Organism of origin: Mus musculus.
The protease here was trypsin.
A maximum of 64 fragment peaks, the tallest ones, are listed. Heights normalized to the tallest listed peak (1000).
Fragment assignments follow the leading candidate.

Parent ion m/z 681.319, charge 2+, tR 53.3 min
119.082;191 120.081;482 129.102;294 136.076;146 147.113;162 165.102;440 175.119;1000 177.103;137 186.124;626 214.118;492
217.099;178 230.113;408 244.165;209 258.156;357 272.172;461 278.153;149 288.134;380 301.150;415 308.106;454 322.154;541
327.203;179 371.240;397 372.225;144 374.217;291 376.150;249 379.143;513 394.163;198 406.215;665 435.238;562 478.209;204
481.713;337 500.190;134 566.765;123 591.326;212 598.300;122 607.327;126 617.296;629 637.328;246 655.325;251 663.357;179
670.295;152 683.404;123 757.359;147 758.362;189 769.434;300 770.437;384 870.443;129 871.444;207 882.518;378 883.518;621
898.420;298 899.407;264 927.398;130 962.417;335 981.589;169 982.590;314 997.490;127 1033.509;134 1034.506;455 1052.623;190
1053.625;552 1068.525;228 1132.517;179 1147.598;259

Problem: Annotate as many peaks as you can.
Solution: y1 +R = 175.119, y2 +M[Oxidation] = 322.154, y3 +L = 435.238, y4 +Y = 598.300, y5 +G = 655.325, y6++ +R = 406.215, y7 +C[Trioxidation] = 962.417, y7++ = 481.713, y9 +AV = 1132.517, y9++ = 566.765, b2 +TQ = 230.113, b3 +A = 301.150, b8 = 927.398, y2-CH4SO = 258.156, y3-CH4SO = 371.240, y5-CH4SO = 591.326, y6-CH4SO++ = 374.217, y7-CH4SO = 898.420, y8-CH4SO = 997.490, y9-CH4SO = 1068.525, a8 = 899.407, int. AVC[Trioxidation]R = 478.209, immonium Y = 136.076

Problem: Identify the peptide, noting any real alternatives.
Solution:
#1 TQAVC[Trioxidation]RGYLM[Oxidation]R: fairly confident, 90%

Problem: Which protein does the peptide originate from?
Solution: Myosin-4 (Myh4, Q5SX39), residues 792 to 802; the same sequence is also encoded elsewhere (other genes: 2).

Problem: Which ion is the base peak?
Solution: m/z 175.119, ion y1, the last residue (R), charge 1+.